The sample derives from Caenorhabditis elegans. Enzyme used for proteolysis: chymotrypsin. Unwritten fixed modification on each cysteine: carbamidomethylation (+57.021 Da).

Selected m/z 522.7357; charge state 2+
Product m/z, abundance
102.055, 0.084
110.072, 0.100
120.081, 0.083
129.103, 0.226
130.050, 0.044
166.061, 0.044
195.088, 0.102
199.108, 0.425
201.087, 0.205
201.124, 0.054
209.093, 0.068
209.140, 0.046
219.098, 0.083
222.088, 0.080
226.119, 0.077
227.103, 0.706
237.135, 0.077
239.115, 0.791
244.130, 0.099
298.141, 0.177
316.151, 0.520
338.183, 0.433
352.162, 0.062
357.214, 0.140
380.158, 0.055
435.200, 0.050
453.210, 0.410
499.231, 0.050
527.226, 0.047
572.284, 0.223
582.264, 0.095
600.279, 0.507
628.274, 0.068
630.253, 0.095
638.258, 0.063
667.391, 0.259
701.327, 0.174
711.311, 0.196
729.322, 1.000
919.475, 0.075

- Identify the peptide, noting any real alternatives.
  THVDFEPEA - 0.99

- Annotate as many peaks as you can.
  729.322 [b6] | 239.115 [b2] | 227.103 [EP internal] | 316.151 [y3] | 600.279 [b5] | 338.183 [b3] | 199.108 [EP-CO internal] | 453.210 [b4] | 572.284 [a5] | 201.087 [y2-H2O] | 711.311 [b6-H2O] | 298.141 [y3-H2O] | 701.327 [a6] | 110.072 [imm H] | 582.264 [b5-H2O] | 102.055 [imm E] | 219.098 [y2] | 120.081 [imm F] | 237.135 [HV internal] | 209.093 [EP-H2O internal] | 352.162 [HVD internal] | 499.231 [HVDF internal] | 435.200 [b4-H2O] | 209.140 [HV-CO internal]